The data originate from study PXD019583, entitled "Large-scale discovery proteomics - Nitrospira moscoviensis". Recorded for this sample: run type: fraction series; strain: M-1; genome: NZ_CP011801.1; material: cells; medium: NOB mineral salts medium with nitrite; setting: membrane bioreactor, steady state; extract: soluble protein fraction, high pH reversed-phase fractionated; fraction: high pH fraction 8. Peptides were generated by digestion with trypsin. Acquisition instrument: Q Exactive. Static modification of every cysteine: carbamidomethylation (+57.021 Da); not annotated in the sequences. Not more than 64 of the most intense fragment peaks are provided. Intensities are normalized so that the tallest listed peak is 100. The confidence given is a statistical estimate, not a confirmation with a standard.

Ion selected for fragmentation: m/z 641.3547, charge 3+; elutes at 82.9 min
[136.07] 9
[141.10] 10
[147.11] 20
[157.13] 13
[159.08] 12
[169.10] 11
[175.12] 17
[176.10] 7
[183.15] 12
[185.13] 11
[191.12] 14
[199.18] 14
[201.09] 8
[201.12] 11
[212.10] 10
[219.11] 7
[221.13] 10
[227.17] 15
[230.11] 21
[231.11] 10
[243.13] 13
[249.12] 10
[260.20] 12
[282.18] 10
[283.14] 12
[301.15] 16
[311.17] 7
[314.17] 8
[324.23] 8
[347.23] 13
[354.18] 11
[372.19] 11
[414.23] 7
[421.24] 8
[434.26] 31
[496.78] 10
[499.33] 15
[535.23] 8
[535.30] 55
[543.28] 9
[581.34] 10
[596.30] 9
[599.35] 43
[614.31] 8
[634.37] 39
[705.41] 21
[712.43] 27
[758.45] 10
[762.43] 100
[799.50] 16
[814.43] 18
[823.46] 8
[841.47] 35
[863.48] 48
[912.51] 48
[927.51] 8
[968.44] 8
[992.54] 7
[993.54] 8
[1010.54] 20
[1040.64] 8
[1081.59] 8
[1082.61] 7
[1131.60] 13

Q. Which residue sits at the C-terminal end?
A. Lysine (K).

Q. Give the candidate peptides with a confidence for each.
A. KVAAGTALEAFTGAVTSSLK
Chance of being right: 99%

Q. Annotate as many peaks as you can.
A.
| m/z | ion |
|---|---|
| 141.10 | b3-H2O^2 |
| 147.11 | y1 |
| 157.13 | internal-AL-CO |
| 159.08 | internal-GT |
| 185.13 | internal-AL |
| 191.12 | internal-AF-CO |
| 201.09 | internal-EA |
| 201.12 | internal-VT |
| 212.10 | internal-AGT-H2O |
| 219.11 | internal-AF |
| 221.13 | internal-FT-CO |
| 230.11 | internal-AGT |
| 231.11 | internal-FT-H2O |
| 243.13 | internal-LE |
| 249.12 | internal-FT |
| 260.20 | y2 |
| 282.18 | b3-NH3 |
| 301.15 | internal-AAGT |
| 347.23 | y3 |
| 421.24 | b9^2 |
| 434.26 | y4 |
| 496.78 | y10-H2O^2 |
| 535.30 | y5 |
| 581.34 | b7-H2O |
| 599.35 | b7 |
| 634.37 | y6 |
| 705.41 | y7 |
| 712.43 | b8 |
| 762.43 | y8 |
| 823.46 | b9-H2O |
| 841.47 | b9 |
| 863.48 | y9 |
| 912.51 | b10 |
| 992.54 | y10-H2O |
| 993.54 | y10-H2O M+1 |
| 1010.54 | y10 |
| 1081.59 | y11 |

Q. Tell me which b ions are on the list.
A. b7, b8, b9 and b10.

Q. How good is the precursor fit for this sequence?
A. Theoretical m/z 641.3580; mass error -5.1 ppm.

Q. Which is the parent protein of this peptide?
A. HU, DNA-binding transcriptional regulator, beta subunit (hupB, A0A0K2G735), residues 18 to 37.

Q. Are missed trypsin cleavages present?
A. Missed sites: 1, after K1.